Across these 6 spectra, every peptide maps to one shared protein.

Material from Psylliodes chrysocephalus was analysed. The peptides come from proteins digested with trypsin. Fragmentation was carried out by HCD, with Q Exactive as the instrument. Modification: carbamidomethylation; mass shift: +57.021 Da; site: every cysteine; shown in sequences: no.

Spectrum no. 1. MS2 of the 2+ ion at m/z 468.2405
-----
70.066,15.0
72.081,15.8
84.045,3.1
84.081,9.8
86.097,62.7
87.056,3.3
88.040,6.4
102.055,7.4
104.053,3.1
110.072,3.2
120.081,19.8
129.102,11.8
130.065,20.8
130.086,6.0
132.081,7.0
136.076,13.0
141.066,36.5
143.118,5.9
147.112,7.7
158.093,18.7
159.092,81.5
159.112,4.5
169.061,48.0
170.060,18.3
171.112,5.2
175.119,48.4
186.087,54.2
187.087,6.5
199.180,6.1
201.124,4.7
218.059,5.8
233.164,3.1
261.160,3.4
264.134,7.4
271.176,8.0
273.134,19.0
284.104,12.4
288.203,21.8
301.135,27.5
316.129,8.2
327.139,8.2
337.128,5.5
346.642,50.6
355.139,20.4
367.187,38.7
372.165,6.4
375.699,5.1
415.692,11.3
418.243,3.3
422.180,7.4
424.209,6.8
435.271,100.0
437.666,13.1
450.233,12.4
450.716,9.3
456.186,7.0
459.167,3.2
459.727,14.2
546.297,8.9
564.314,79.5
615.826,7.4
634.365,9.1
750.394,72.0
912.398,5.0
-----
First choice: ANWEFLR (prob. 99%)
Assigned peaks: 175.119 -> y1, 288.203 -> y2, 435.271 -> y3, 564.314 -> y4, 750.394 -> y5, 375.699 -> y5^2+, 186.087 -> b2, 372.165 -> b3, 271.176 -> y2-NH3, 418.243 -> y3-NH3, 546.297 -> y4-H2O, 367.187 -> y5-NH3^2+, 424.209 -> y6-NH3^2+, 169.061 -> b2-NH3, 355.139 -> b3-NH3, 158.093 -> a2, 459.727 -> p-NH3^2+, 233.164 -> FL-CO internal, 261.160 -> FL internal, 316.129 -> WE internal, 84.045 -> imm. E-H2O, 86.097 -> imm. L/I, 87.056 -> imm. N, 102.055 -> imm. E, 120.081 -> imm. F, 159.092 -> imm. W

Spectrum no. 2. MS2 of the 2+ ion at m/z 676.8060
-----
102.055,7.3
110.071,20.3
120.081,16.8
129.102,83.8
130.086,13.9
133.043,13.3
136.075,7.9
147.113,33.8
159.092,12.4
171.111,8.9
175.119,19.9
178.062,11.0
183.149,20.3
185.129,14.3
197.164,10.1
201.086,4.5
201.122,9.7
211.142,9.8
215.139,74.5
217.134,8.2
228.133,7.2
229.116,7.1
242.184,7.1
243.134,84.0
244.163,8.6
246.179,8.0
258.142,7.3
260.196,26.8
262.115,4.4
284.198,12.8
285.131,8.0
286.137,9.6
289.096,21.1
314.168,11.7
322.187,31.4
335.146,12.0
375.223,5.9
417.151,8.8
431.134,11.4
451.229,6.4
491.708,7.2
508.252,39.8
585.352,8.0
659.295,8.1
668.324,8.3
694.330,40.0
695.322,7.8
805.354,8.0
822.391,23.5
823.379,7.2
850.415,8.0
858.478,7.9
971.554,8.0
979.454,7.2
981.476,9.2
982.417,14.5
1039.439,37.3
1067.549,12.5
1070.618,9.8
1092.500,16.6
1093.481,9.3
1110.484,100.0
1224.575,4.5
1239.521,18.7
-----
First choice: IEAGCQWGEFR (prob. 99%)
Assigned peaks: 175.119 -> y1, 322.187 -> y2, 451.229 -> y3, 508.252 -> y4, 694.330 -> y5, 822.391 -> y6, 982.417 -> y7, 491.708 -> y7^2+, 1039.439 -> y8, 1110.484 -> y9, 1239.521 -> y10, 243.134 -> b2, 314.168 -> b3, 805.354 -> y6-NH3, 215.139 -> a2, 201.086 -> EA internal, 289.096 -> CQ internal, 102.055 -> imm. E, 120.081 -> imm. F, 133.043 -> imm. C(cam), 159.092 -> imm. W

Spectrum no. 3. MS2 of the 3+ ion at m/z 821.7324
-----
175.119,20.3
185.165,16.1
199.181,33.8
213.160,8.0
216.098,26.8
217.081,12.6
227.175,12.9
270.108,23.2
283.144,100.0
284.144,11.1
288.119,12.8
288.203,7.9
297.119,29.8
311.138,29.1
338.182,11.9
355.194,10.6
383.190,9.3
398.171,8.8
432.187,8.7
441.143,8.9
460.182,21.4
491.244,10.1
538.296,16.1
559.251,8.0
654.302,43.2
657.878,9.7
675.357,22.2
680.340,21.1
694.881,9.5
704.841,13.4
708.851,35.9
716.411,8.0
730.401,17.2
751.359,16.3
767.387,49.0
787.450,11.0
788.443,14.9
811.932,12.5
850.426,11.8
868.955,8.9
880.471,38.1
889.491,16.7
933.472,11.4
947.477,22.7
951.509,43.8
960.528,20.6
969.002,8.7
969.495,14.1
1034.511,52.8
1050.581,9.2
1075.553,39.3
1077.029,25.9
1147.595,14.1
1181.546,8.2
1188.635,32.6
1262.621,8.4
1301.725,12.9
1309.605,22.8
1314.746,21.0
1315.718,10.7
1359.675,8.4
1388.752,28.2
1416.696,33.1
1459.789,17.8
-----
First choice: FYSEAENYASLLDATLHTVYR (prob. 99%)
Assigned peaks: 175.119 -> y1, 338.182 -> y2, 538.296 -> y4, 675.357 -> y5, 788.443 -> y6, 889.491 -> y7, 960.528 -> y8, 1075.553 -> y9, 1188.635 -> y10, 1301.725 -> y11, 1388.752 -> y12, 694.881 -> y12^2+, 1459.789 -> y13, 730.401 -> y13^2+, 811.932 -> y14^2+, 868.955 -> y15^2+, 933.472 -> y16^2+, 969.002 -> y17^2+, 1077.029 -> y19^2+, 311.138 -> b2, 398.171 -> b3, 283.144 -> a2, 270.108 -> SEA-H2O internal, 288.119 -> SEA internal, 969.495 -> y17^2+ isotope
Apparently also in the isolation window: LIGPDLSCAEWILR/2 at m/z 821.94, with 227.175 -> b2, 288.203 -> y2, 716.411 -> y5, 787.450 -> y6, 947.477 -> y7, 1034.511 -> y8, 1147.595 -> y9, 1262.621 -> y10, 1359.675 -> y11, 1416.696 -> y12

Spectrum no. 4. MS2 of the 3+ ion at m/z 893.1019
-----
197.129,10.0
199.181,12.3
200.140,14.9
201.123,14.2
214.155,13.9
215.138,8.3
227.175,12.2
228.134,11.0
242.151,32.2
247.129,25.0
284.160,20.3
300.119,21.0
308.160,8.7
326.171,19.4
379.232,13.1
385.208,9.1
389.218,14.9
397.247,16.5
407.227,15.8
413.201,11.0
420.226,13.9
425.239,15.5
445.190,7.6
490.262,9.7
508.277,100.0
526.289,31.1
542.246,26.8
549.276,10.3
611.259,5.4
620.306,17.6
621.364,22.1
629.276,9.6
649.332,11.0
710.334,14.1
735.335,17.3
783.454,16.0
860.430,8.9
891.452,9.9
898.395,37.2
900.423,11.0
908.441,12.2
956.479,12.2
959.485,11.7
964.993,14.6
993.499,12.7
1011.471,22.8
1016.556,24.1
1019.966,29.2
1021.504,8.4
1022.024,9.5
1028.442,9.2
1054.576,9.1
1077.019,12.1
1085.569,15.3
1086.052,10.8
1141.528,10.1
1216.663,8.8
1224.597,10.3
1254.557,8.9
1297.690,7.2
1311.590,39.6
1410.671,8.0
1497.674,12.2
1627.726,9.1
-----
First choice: [-17.0265]-QLTVTLPSDIESVGNEIYDAECLK (prob. 99%)
Assigned peaks: 420.226 -> y3, 549.276 -> y4, 620.306 -> y5, 735.335 -> y6, 898.395 -> y7, 1011.471 -> y8, 1254.557 -> y10, 1311.590 -> y11, 1410.671 -> y12, 1497.674 -> y13, 1019.966 -> y18^2+, 326.171 -> b3, 425.239 -> b4, 526.289 -> b5, 308.160 -> b3-H2O, 407.227 -> b4-H2O, 508.277 -> b5-H2O, 621.364 -> b6-H2O, 197.129 -> a2, 397.247 -> a4, 201.123 -> TV internal, 215.138 -> LT internal, 300.119 -> PSD internal, 413.201 -> LPSD internal, 445.190 -> SDIE internal, 542.246 -> PSDIE internal, 629.276 -> PSDIES internal

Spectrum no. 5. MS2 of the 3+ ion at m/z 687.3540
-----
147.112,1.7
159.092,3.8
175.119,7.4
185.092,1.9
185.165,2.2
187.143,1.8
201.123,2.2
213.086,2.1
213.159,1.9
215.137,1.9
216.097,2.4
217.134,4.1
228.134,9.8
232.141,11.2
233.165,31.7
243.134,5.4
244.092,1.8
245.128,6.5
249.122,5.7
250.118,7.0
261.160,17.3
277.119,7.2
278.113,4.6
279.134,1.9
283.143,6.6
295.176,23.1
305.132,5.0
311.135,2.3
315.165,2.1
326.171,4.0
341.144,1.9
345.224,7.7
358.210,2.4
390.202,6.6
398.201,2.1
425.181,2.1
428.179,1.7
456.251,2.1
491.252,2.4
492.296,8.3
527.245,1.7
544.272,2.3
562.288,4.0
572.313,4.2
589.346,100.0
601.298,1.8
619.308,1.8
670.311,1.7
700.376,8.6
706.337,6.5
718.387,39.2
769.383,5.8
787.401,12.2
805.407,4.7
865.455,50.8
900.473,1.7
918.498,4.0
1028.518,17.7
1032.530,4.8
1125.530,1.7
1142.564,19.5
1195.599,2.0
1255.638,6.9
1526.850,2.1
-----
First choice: FLETAGSVLNYFEPFLGR (prob. 99%)
Assigned peaks: 175.119 -> y1, 232.141 -> y2, 345.224 -> y3, 492.296 -> y4, 589.346 -> y5, 295.176 -> y5^2+, 718.387 -> y6, 865.455 -> y7, 1028.518 -> y8, 1142.564 -> y9, 1255.638 -> y10, 261.160 -> b2, 390.202 -> b3, 491.252 -> b4, 562.288 -> b5, 619.308 -> b6, 706.337 -> b7, 805.407 -> b8, 918.498 -> b9, 1032.530 -> b10, 1195.599 -> b11, 572.313 -> y5-NH3, 700.376 -> y6-H2O, 1125.530 -> y9-NH3, 544.272 -> b5-H2O, 601.298 -> b6-H2O, 787.401 -> b8-H2O, 900.473 -> b9-H2O, 233.165 -> a2, 185.165 -> VL-CO internal, 213.159 -> VL internal, 215.137 -> LE-CO internal, 216.097 -> AGS internal, 217.134 -> PF-CO internal, 228.134 -> LN internal, 243.134 -> LE internal, 245.128 -> PF internal, 249.122 -> FE-CO internal, 250.118 -> NY-CO internal, 277.119 -> FE internal, 278.113 -> NY internal, 315.165 -> AGSV internal, 358.210 -> PFL internal, 425.181 -> NYF internal

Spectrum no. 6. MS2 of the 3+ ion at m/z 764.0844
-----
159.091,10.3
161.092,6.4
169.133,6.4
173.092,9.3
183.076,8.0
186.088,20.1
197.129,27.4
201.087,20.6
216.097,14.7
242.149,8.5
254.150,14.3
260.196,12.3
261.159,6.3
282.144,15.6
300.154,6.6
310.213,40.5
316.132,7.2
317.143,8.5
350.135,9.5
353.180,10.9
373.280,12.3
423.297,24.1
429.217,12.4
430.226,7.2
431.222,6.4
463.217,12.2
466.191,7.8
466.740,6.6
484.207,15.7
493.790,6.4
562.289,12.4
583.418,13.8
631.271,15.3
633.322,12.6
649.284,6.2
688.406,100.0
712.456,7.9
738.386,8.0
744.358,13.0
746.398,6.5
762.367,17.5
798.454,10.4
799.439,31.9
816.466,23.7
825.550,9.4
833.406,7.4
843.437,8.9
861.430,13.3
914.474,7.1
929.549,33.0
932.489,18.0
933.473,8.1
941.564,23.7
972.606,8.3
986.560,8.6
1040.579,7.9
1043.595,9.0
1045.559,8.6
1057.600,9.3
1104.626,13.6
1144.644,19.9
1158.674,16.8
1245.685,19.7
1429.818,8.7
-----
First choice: EAVSDFLVALTSQLQPSMLLK (prob. 99%)
Assigned peaks: 260.196 -> y2, 373.280 -> y3, 688.406 -> y6, 816.466 -> y7, 929.549 -> y8, 1057.600 -> y9, 1144.644 -> y10, 1245.685 -> y11, 1429.818 -> y13, 201.087 -> b2, 300.154 -> b3, 649.284 -> b6, 762.367 -> b7, 861.430 -> b8, 1045.559 -> b10, 798.454 -> y7-H2O, 799.439 -> y7-NH3, 1040.579 -> y9-NH3, 183.076 -> b2-H2O, 282.144 -> b3-H2O, 484.207 -> b5-H2O, 631.271 -> b6-H2O, 744.358 -> b7-H2O, 914.474 -> b9-H2O, 173.092 -> a2, 216.097 -> SQ internal, 242.149 -> QL internal, 261.159 -> FL internal, 316.132 -> PSM internal, 317.143 -> TSQ internal, 350.135 -> SDF internal, 429.217 -> PSML internal, 430.226 -> LTSQ internal, 463.217 -> SDFL internal
Apparently also in the isolation window: ANVPVLLISAGVGEFLEPLLIK/3 at m/z 764.79, with 186.088 -> b2, 583.418 -> y5, 712.456 -> y6, 825.550 -> y7, 1158.674 -> y10

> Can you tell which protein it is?
Ryanodine receptor (PSYICH_LOCUS13587, A0A9P0D3I1).